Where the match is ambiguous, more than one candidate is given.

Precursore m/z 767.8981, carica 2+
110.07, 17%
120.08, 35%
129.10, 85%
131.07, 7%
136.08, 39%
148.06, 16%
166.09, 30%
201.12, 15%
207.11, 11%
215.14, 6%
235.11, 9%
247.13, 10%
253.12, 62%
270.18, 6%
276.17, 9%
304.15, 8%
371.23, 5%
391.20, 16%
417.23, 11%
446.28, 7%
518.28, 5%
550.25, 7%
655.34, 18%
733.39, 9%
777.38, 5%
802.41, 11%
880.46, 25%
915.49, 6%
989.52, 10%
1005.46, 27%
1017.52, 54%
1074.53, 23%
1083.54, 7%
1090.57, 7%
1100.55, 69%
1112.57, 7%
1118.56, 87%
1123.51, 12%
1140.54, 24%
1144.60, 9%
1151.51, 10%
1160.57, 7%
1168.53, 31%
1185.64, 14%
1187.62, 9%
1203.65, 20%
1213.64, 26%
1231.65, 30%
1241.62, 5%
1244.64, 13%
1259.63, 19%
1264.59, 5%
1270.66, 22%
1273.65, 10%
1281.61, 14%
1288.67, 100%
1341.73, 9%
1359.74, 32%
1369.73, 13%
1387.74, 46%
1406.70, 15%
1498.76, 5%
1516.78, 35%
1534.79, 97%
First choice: KFDTQLFHTIGVE
Assignment confidence: very strong, 99%
Formula: C71H107N17O21
Cleavages seen: 11 of 12
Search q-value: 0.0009
Protein's organism: Homo sapiens
Peaks accounted for:
110.07, 17% = H immonium
120.08, 35% = F immonium
129.10, 85% = ?
131.07, 7% = ?
136.08, 39% = ?
148.06, 16% = y1
166.09, 30% = ?
201.12, 15% = ?
207.11, 11% = ?
215.14, 6% = int. TI
235.11, 9% = ?
247.13, 10% = y2
253.12, 62% = ?
270.18, 6% = int. IGV
276.17, 9% = b2
304.15, 8% = y3
371.23, 5% = int. TIGV
391.20, 16% = b3
417.23, 11% = y4
446.28, 7% = ?
518.28, 5% = y5
550.25, 7% = ?
655.34, 18% = y6
733.39, 9% = b6
777.38, 5% = ?
802.41, 11% = y7
880.46, 25% = b7
915.49, 6% = y8
989.52, 10% = a8
1005.46, 27% = ?
1017.52, 54% = b8
1074.53, 23% = ?
1083.54, 7% = ?
1090.57, 7% = a9
1100.55, 69% = b9-18
1112.57, 7% = ?
1118.56, 87% = b9
1123.51, 12% = ?
1140.54, 24% = ?
1144.60, 9% = y10
1151.51, 10% = ?
1160.57, 7% = ?
1168.53, 31% = ?
1185.64, 14% = ?
1187.62, 9% = ?
1203.65, 20% = a10
1213.64, 26% = b10-18
1231.65, 30% = b10
1241.62, 5% = y11-18
1244.64, 13% = ?
1259.63, 19% = y11
1264.59, 5% = ?
1270.66, 22% = b11-18
1273.65, 10% = ?
1281.61, 14% = ?
1288.67, 100% = b11
1341.73, 9% = ?
1359.74, 32% = a12
1369.73, 13% = b12-18
1387.74, 46% = b12
1406.70, 15% = y12
1498.76, 5% = ?
1516.78, 35% = ?
1534.79, 97% = precursor

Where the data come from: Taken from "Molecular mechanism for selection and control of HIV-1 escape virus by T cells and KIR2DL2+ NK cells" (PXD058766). The study covers Homo sapiens and Human immunodeficiency virus 1. Recorded for this sample: strain: CD4.221-C*12:02; material: B lymphoblastoid cells; treatment: HIV-1 NL4-3 PolV472A infection; genotype: virus Pol V472A mutant; time: 3 days post infection; extract: HLA class I peptides (W6/32 immunoprecipitation); fraction: even fraction pool. The peptides under study were measured in the absence of a protease digestion step. Acquired on Q Exactive HF.